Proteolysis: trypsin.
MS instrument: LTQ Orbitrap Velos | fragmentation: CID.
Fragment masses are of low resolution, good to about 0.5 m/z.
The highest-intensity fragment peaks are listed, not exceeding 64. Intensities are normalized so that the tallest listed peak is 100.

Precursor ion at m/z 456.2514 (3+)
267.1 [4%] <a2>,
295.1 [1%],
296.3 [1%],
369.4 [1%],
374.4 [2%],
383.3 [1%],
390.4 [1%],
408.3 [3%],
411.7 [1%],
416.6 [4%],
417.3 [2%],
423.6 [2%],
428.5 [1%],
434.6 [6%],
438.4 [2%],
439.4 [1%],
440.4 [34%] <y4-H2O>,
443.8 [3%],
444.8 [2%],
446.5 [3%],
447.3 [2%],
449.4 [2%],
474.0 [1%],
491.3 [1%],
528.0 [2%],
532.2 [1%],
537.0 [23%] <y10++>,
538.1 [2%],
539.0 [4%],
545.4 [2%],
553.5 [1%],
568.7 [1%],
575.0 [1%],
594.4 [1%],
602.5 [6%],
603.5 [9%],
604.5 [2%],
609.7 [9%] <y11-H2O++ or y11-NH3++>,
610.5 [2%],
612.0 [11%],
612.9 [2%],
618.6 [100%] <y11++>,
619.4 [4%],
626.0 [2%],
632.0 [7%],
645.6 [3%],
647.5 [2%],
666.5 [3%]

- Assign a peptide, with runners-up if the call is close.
  MYKVNEGSLVVK (0.99)

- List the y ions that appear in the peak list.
  y10 and y11.

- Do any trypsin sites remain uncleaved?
  Cleavage was missed after K3, for a total of 1.